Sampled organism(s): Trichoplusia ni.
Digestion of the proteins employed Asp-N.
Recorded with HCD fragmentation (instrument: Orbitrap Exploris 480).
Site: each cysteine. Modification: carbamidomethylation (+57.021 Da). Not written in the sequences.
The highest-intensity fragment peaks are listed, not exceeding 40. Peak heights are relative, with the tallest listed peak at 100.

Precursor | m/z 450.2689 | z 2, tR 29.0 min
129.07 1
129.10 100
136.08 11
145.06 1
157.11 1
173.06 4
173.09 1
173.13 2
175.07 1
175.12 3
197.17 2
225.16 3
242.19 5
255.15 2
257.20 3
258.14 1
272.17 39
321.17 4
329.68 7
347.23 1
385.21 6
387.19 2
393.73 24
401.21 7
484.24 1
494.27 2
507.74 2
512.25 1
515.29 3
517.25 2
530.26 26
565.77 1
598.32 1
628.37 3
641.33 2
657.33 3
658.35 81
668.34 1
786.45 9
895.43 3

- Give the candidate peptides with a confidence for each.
  * LKKEEPR [99%]

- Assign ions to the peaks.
  658.35 (y5) | 272.17 (y2) | 530.26 (y4) | 393.73 (y6++) | 786.45 (y6) | 329.68 (y5++) | 401.21 (y3) | 385.21 (y6-NH3++) | 242.19 (b2) | 321.17 (y5-NH3++) | 628.37 (b5) | 257.20 (KK internal) | 225.16 (b2-NH3) | 515.29 (KKEE internal) | 175.12 (y1) | 255.15 (y2-NH3) | 387.19 (KEE internal) | 641.33 (y5-NH3) | 258.14 (KE internal) | 484.24 (KEEP internal) | 512.25 (y4-H2O) | 157.11 (y1-H2O)

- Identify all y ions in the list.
  y1, y2, y3, y4, y5 and y6.

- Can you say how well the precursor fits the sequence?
  From the calculated m/z, 450.2691, an error of -0.4 ppm follows.